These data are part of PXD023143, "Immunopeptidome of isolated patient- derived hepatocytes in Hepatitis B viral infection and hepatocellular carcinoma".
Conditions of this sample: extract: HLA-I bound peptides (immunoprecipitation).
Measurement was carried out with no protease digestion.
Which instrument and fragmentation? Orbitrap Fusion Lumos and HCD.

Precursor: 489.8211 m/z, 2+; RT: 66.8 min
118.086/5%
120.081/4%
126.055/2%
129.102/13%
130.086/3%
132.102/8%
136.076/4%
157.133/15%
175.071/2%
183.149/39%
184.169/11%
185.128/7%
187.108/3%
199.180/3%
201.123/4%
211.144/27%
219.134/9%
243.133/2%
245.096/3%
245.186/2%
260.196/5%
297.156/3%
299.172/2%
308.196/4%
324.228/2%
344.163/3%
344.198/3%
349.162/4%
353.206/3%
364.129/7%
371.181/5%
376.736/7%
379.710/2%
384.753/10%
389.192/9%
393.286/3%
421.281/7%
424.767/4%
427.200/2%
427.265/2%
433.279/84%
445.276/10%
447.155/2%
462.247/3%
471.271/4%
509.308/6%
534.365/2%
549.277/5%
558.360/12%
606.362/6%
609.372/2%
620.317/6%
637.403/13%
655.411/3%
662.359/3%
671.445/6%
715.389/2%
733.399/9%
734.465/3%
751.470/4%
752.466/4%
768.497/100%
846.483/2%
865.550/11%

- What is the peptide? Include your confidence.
  1) LPPLIGQKI, probability 0.98

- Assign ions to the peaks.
  132.102 → y1
183.149 → a2
211.144 → b2
260.196 → y2
299.172 → int. IGQ
308.196 → b3
324.228 → int. PLI
384.753 → y7^2+
393.286 → a4
421.281 → b4
424.767 → y8-17^2+
427.265 → y4-18
433.279 → y8^2+
445.276 → y4
509.308 → int. PLIGQ
534.365 → b5
558.360 → y5
606.362 → int. PPLIGQ
637.403 → int. PLIGQK
671.445 → y6
751.470 → y7-17
768.497 → y7
865.550 → y8

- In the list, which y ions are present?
  y1, y2, y4, y5, y6, y7 and y8.